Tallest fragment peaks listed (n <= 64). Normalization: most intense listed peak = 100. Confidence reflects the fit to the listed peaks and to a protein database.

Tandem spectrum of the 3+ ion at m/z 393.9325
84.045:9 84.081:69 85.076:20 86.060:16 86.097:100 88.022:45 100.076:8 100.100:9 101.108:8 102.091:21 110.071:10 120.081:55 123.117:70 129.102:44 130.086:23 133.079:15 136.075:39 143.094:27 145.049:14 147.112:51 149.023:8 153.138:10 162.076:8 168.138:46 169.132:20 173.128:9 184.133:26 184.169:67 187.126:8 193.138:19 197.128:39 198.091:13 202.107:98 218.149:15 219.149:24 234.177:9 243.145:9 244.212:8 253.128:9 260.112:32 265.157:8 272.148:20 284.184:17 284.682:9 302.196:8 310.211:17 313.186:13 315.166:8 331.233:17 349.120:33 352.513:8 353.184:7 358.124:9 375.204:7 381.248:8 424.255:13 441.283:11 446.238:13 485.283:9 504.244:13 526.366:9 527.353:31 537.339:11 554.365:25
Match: KVVNIVPVIAK - 99%
Formula: C56H102N14O13
Matched intensity: 32%
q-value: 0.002
Protein: Septin-9 (SEPTIN9, Q9UHD8)
Position in protein: 435-445
Assignments:
84.081,K-17 immonium
86.097,L/I immonium
101.108,a1
129.102,y1-18
130.086,y1-17
147.112,y1
218.149,y2
310.211,b3-17
313.186,int. VVN
331.233,y3
381.248,int. PVIA
424.255,b4-17
441.283,b4
526.366,a5
527.353,y5
537.339,b5-17
554.365,b5

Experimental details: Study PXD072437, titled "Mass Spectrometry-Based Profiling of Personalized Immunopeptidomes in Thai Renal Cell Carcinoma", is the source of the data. The biological source of the sample is Homo sapiens. The sample: material: kidney tumour tissue; clinical group: renal cell carcinoma; extract: HLA class I immunopeptides (W6/32 immunoprecipitation); fraction: 4. Digestion protocol: none (no protease). The spectra were recorded on Q Exactive HF.